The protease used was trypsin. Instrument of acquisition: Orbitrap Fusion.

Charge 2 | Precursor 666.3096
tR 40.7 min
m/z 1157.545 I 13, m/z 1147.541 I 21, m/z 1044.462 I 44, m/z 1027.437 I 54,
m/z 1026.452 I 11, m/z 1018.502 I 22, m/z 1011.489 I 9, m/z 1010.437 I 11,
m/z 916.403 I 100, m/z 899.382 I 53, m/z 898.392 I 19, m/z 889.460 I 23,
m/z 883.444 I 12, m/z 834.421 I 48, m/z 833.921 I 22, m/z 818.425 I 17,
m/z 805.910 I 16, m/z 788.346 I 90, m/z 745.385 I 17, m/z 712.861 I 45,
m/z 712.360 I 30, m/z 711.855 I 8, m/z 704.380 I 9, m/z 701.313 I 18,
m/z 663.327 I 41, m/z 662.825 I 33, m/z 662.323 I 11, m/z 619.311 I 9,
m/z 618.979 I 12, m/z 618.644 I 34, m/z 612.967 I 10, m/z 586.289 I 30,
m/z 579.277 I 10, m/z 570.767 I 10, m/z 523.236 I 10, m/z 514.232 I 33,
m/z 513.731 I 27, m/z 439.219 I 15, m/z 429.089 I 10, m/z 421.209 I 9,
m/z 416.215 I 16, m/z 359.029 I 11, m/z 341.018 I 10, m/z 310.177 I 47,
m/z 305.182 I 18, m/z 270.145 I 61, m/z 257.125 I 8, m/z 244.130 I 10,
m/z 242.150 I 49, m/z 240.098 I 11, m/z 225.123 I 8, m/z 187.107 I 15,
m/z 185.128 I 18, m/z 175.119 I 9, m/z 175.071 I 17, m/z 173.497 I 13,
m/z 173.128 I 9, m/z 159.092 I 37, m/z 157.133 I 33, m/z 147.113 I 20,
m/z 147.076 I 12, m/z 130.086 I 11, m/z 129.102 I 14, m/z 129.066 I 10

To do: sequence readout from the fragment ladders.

Precursor: m/z 666.3096; charge: 2+; neutral mass: 1330.605 Da.

The y-ion series, read from the C-terminus, with a start of 19.018 (water plus a proton):
y1 147.113: +128.095 = K
y2 310.177: +163.064 = Y
y3 439.219: +129.042 = E
y4 586.289: +147.070 = F
y5 701.313: +115.024 = D
y6 788.346: +87.033 = S
y7 916.403: +128.057 = Q
y8 1044.462: +128.059 = Q
y9 1157.545: +113.083 = L/I
Beyond the last y ion, up to the whole peptide (MH+): 174.07 = a gap consistent with S + S

Reading the b ions from the N-terminus, with a proton (1.007) as the start:
b2 175.071: +174.064 = a gap consistent with S + S
b4 416.215: +241.144 = perhaps L/I + Q (order unknown)

Combined: <gap 174.064>LQQSDFEYK. These steps give only the mass of each gap. Read L as L or I.

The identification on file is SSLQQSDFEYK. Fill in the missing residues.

SS weighs 174.064, for the gap of 174.064.
The peptide's calculated mass is 1330.604 Da.

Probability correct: 0.99
Fragment annotation: 147.113 y1; 310.177 y2; 439.219 y3; 586.289 y4; 701.313 y5; 788.346 y6; 916.403 y7; 1044.462 y8; 1157.545 y9; 579.277 y9++; 175.071 b2; 416.215 b4; 129.102 y1-H2O; 130.086 y1-NH3; 421.209 y3-H2O; 898.392 y7-H2O; 899.382 y7-NH3; 1026.452 y8-H2O; 1027.437 y8-NH3; 513.731 y8-H2O++; 570.767 y9-NH3++; 270.145 b3-H2O; 147.076 a2; 242.150 internal LQ; 257.125 internal QQ; 514.232 y8-H2O++ isotope
Looks chimeric with: ALEEANTDLEVK/2 at m/z 666.34, with 185.128 b2; 704.380 y6; 818.425 y7; 889.460 y8; 1018.502 y9; 1147.541 y10